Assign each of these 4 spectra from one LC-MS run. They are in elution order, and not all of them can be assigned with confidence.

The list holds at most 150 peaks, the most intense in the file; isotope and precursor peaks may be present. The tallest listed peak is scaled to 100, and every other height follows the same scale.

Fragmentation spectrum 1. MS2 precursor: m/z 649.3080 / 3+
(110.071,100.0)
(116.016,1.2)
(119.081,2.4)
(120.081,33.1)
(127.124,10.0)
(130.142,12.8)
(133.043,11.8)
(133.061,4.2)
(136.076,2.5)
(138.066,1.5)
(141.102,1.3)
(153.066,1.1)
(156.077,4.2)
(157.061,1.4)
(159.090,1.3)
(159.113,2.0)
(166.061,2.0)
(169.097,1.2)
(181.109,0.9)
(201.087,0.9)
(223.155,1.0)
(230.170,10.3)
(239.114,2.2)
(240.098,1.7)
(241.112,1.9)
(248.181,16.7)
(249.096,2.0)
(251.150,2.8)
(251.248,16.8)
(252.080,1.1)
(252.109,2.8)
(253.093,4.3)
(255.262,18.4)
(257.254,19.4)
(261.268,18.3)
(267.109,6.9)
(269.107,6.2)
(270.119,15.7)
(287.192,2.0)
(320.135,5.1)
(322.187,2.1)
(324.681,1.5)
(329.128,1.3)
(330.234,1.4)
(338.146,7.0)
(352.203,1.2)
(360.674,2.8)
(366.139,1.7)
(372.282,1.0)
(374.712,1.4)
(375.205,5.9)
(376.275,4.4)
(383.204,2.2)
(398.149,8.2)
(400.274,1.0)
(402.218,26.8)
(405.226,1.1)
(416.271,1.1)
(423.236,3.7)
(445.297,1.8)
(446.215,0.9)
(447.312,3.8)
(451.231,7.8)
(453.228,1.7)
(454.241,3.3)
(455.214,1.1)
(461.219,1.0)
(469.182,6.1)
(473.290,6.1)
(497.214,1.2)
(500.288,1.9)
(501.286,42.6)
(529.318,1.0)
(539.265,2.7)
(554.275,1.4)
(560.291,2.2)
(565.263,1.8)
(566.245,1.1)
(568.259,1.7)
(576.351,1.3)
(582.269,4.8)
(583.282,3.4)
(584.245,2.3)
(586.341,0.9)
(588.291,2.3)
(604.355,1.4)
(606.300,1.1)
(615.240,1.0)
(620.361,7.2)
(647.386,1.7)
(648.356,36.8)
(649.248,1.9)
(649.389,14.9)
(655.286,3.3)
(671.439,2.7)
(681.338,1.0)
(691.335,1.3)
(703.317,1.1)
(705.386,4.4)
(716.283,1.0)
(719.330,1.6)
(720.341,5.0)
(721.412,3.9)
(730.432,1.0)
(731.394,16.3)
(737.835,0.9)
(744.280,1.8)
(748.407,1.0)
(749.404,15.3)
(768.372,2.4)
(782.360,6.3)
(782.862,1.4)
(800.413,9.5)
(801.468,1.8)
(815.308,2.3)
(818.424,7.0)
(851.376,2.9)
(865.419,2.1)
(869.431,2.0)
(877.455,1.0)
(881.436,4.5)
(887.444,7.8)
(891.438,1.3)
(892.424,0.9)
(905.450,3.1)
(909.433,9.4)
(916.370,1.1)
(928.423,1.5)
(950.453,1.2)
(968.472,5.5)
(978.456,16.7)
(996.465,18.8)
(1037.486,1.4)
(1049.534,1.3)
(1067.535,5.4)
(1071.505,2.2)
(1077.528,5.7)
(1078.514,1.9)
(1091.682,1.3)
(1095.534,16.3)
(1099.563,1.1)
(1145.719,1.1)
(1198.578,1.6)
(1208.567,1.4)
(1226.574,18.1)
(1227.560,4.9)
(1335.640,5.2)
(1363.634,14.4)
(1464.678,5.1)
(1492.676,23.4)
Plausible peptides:
1. [+229.1629]-GDVFTC[+57.0215]SVMHEALHN (very strong, 99%)
Molecular formula: C80[13C]4H129N22[15N]O26S2; Monoisotopic mass: 1944.9025 Da; Backbone bonds with an ion: 13 of 14; Neutral mass: 1944.902 Da; Order not fixed by the main ion series: F4-T5
Interpreted peaks:
- H immonium, 110.071
- F immonium, 120.081
- reporter, 127.124
- reporter, 130.142
- C(cam) immonium, 133.043
- y1, 133.061
- int(EA), 201.087
- int(LH-CO), 223.155
- whole tag, 230.170
- int(HE-CO), 239.114
- int(MH-CO), 241.112
- int(HE-H2O), 249.096
- int(LH), 251.150
- y2-H2O, 252.109
- y2-NH3, 253.093
- int(HE), 267.109
- int(MH), 269.107
- y2, 270.119
- b1, 287.192
- int(HEA-H2O), 320.135
- int(ALH), 322.187
- int(HEA), 338.146
- y6++, 360.674
- y3, 383.204
- int(MHE), 398.149
- b2, 402.218
- int(HEAL), 451.231
- y4, 454.241
- a3, 473.290
- int(VMHE), 497.214
- b3, 501.286
- y5, 583.282
- y6-NH3, 703.317
- y6, 720.341
- a5, 721.412
- b5-H2O, 731.394
- b11-H2O++, 737.835
- b5, 749.404
- b12++, 782.360
- b12++ isotope, 782.862
- y7, 851.376
- a6, 881.436
- b6, 909.433
- y8, 950.453
- a7, 968.472
- b7-H2O, 978.456
- b7, 996.465
- y9, 1037.486
- a8, 1067.535
- b8-H2O, 1077.528
- b8, 1095.534
- a9, 1198.578
- b9-H2O, 1208.567
- b9, 1226.574
- a10, 1335.640
- b10, 1363.634
- a11, 1464.678
- b11, 1492.676

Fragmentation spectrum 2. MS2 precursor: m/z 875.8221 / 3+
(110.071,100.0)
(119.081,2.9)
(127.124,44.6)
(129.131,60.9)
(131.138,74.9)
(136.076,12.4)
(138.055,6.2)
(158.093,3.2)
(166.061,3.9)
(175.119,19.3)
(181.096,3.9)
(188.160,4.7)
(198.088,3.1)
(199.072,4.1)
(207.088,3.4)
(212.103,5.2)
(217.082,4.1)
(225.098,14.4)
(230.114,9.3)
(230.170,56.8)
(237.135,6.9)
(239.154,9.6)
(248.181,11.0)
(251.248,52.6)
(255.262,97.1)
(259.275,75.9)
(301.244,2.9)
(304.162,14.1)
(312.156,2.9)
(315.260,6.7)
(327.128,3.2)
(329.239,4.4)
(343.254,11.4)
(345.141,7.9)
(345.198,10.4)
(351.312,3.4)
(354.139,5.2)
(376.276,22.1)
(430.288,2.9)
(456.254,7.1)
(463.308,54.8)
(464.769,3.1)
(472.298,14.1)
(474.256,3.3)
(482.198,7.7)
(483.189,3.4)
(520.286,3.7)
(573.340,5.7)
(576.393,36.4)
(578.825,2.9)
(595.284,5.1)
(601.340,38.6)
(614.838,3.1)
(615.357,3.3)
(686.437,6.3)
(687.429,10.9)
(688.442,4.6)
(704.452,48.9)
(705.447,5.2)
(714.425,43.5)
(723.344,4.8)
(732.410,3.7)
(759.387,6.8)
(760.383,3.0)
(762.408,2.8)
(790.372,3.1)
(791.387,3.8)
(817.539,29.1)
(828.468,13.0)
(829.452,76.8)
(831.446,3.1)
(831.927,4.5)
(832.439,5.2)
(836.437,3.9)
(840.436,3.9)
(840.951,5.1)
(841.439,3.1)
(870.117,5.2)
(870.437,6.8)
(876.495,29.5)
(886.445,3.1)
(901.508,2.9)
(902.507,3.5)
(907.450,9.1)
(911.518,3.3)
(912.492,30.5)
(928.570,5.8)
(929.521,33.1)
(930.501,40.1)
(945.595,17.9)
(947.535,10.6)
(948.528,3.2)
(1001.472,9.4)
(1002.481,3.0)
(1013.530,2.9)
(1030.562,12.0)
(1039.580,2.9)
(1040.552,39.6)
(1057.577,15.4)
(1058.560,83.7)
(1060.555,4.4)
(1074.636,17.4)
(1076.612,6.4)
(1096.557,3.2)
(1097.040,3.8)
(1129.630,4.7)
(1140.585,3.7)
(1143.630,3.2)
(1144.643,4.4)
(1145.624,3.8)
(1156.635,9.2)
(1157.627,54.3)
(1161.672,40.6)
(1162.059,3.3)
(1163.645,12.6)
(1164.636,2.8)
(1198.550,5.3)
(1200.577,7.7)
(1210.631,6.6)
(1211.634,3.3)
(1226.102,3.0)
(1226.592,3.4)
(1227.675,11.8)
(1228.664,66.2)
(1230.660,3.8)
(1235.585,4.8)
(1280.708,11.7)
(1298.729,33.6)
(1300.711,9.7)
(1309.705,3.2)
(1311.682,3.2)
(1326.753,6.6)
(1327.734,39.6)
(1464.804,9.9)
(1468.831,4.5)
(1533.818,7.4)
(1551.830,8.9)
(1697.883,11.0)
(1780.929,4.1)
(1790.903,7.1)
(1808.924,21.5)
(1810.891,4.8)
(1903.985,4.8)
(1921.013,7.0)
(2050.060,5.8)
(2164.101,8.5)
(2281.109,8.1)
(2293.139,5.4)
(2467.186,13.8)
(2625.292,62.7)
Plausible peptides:
1. [+229.1629]-IEELN[+0.9840]TQVAVHSEQIQISK[+229.1629] (moderate, 75%)
2. [+229.1629]-IEELNTQ[+0.9840]VAVHSEQIQISK[+229.1629] (very weak, 20%)
Localization is not certain.
From protein: Keratin, type I cytoskeletal 19 (Krt19, P19001); Neutral mass: 2624.444 Da
Interpreted peaks under the best match:
- H immonium, 110.071
- reporter, 127.124
- reporter, 129.131
- reporter, 131.138
- int(N[+0.9840]T-H2O), 199.072
- int(HS-H2O), 207.088
- int(TQ-H2O), 212.103
- int(N[+0.9840]T), 217.082
- int(HS), 225.098
- int(TQ), 230.114
- whole tag, 230.170
- int(VH), 237.135
- a1, 315.260
- int(N[+0.9840]TQ-H2O), 327.128
- b1, 343.254
- int(N[+0.9840]TQ), 345.141
- int(HSE), 354.139
- y1, 376.276
- y2, 463.308
- b2, 472.298
- int(HSEQ), 482.198
- a3, 573.340
- y3, 576.393
- b3, 601.340
- y4-H2O, 686.437
- y4-NH3, 687.429
- y4, 704.452
- b4, 714.425
- y5, 817.539
- b5, 829.452
- b13-H2O++, 831.927
- a6, 902.507
- b6-H2O, 912.492
- y6-NH3, 928.570
- b6, 930.501
- y6, 945.595
- a7, 1030.562
- b7-H2O, 1040.552
- b7, 1058.560
- y7, 1074.636
- a8, 1129.630
- y8-NH3, 1144.643
- b8, 1157.627
- y8, 1161.672
- b9, 1228.664
- y9-H2O, 1280.708
- y9, 1298.729
- b10, 1327.734
- b11, 1464.804
- y11, 1468.831
- b12-H2O, 1533.818
- b12, 1551.830
- a14, 1780.929
- b14-H2O, 1790.903
- b14, 1808.924
- b15-H2O, 1903.985
- b16, 2050.060

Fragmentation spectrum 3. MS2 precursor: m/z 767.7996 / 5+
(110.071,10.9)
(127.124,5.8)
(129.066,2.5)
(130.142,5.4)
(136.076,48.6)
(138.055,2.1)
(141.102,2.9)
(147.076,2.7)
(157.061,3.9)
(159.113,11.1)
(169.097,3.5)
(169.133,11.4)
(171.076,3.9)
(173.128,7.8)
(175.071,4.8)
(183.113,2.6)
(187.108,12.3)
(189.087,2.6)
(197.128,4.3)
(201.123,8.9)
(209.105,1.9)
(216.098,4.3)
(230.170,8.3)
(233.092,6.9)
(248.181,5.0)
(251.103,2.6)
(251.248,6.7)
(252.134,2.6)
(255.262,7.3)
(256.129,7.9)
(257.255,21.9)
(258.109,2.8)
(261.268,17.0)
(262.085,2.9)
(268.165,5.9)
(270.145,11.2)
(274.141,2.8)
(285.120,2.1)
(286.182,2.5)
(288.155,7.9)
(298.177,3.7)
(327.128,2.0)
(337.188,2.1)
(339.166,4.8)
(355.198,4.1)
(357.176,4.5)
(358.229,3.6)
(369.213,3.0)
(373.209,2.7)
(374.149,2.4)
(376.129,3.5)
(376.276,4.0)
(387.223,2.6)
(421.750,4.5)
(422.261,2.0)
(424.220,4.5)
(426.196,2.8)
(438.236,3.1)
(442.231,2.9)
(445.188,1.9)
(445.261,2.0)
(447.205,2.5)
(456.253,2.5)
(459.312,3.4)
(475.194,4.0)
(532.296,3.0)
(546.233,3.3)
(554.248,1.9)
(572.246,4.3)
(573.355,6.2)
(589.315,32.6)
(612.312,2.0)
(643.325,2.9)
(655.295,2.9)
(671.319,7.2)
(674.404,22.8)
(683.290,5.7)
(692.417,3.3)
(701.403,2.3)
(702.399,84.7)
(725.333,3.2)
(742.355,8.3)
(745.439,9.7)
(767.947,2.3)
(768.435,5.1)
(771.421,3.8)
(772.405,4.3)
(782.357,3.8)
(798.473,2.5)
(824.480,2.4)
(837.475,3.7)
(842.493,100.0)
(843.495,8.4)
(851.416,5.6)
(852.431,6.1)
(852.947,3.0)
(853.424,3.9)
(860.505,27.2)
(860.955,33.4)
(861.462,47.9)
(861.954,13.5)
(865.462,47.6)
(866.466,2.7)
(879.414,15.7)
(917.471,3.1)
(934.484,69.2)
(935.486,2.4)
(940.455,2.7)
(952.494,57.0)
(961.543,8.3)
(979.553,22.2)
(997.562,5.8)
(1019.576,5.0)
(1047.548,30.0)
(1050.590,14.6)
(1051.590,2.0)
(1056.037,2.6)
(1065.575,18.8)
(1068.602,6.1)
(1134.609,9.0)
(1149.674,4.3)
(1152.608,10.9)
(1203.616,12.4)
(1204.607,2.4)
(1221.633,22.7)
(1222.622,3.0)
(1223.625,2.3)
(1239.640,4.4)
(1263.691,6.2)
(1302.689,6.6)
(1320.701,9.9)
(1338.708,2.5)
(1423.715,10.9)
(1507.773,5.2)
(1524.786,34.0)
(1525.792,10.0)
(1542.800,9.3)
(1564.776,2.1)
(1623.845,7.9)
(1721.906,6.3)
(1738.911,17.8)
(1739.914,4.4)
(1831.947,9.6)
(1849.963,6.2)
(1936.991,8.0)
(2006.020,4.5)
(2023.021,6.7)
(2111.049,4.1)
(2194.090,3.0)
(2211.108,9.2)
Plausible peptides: none found
Neutral mass: 3833.962 Da

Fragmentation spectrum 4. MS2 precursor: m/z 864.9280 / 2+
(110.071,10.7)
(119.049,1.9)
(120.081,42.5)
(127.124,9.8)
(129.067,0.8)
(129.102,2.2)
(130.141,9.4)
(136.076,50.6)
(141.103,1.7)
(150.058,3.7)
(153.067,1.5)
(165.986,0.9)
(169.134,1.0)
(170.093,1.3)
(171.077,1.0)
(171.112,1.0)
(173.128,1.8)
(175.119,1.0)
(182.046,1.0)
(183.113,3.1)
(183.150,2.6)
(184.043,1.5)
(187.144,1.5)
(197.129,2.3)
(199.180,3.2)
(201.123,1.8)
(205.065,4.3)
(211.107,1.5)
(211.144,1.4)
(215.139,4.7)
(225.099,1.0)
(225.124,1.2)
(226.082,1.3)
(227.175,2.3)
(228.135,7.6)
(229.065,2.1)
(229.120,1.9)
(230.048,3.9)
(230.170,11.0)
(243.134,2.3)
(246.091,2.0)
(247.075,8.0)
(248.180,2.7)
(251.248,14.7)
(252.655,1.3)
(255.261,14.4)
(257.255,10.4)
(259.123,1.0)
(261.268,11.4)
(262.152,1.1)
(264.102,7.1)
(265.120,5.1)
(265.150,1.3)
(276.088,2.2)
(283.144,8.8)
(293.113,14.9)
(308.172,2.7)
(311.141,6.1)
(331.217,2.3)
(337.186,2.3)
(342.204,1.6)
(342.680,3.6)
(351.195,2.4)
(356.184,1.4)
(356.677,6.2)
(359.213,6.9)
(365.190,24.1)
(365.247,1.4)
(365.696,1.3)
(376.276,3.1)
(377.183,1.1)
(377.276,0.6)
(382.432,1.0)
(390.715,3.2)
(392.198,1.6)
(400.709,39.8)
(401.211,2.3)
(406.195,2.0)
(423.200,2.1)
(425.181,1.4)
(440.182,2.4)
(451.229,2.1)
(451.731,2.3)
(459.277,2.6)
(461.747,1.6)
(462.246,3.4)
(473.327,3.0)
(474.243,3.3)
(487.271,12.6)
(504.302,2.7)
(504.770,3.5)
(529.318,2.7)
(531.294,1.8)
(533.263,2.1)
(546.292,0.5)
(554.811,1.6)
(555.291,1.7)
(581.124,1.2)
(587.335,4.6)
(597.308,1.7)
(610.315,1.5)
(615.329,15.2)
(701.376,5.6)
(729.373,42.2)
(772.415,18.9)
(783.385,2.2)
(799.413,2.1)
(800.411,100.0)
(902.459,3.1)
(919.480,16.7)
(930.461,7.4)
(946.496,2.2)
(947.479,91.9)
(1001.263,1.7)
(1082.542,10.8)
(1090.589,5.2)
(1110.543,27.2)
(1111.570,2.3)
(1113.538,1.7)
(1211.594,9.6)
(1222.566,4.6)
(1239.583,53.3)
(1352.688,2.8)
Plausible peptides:
1. [+229.1629]-EQQNAFYEILNM (very strong, 99%)
Molecular formula: C74[13C]4H118N17[15N]O24S; Monoisotopic mass: 1727.8392 Da; Backbone bonds with an ion: 11 of 11; From protein: Immunoglobulin G-binding protein A (spa, P38507); Neutral mass: 1727.841 Da; Order not fixed by the main ion series: none
Interpreted peaks:
- F immonium, 120.081
- reporter, 127.124
- reporter, 130.141
- Y immonium, 136.076
- y1, 150.058
- int(IL-CO), 199.180
- int(EI-CO), 215.139
- int(EI-H2O), 225.124
- int(IL), 227.175
- int(LN), 228.135
- whole tag, 230.170
- int(EI), 243.134
- y2-H2O, 246.091
- y2-NH3, 247.075
- y2, 264.102
- int(YE-CO), 265.120
- int(FY-CO), 283.144
- int(YE), 293.113
- int(FY), 311.141
- a1, 331.217
- b1, 359.213
- y3, 377.183
- int(YEI), 406.195
- int(FYE), 440.182
- a2, 459.277
- b2, 487.271
- a3, 587.335
- b3, 615.329
- a4, 701.376
- b4, 729.373
- a5, 772.415
- b5-NH3, 783.385
- b5, 800.411
- a6, 919.480
- b6, 947.479
- a7, 1082.542
- b7, 1110.543
- a8, 1211.594
- b8-NH3, 1222.566
- b8, 1239.583

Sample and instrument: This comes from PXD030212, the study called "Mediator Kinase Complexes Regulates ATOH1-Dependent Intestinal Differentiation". The specimen is from Mus musculus. The digesting enzyme was trypsin. Instrument | Orbitrap Exploris 480.